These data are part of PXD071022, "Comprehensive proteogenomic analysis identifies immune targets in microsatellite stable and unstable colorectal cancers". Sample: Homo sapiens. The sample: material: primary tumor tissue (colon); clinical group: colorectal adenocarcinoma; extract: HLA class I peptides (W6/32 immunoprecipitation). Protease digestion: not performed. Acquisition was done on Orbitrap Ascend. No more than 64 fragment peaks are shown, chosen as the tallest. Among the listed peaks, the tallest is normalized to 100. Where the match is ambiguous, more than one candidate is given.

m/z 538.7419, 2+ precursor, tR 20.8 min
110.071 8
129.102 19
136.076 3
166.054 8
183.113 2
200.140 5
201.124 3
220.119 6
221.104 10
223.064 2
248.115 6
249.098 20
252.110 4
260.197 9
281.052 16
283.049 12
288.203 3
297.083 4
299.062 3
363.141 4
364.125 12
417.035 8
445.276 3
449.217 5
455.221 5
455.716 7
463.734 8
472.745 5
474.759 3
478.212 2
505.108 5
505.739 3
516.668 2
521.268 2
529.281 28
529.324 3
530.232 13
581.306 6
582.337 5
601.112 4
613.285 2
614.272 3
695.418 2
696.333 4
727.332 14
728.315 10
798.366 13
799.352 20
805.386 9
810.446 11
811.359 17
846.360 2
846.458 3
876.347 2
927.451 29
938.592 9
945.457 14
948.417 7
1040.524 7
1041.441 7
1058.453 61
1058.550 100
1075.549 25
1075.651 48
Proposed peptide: QHDDGRVSY - good
Modified residues: none
Chemical formula: C44H65N15O17
Monoisotopic mass: 1075.4683 Da
Cleavages seen: 4 of 8
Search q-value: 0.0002
Identified fragments:
  110.071 imm. H
  136.076 imm. Y
  248.115 b2-H2O
  249.098 b2-NH3
  363.141 b3-H2O
  364.125 b3-NH3
  530.232 p-NH3²⁺
  581.306 y5
  696.333 y6
  811.359 y7
  948.417 y8
Likely interfering peptide: QHDIHNAKL (2+, m/z 538.29): y2 260.197, y4 445.276, y5 582.337, y6 695.418, y7 810.446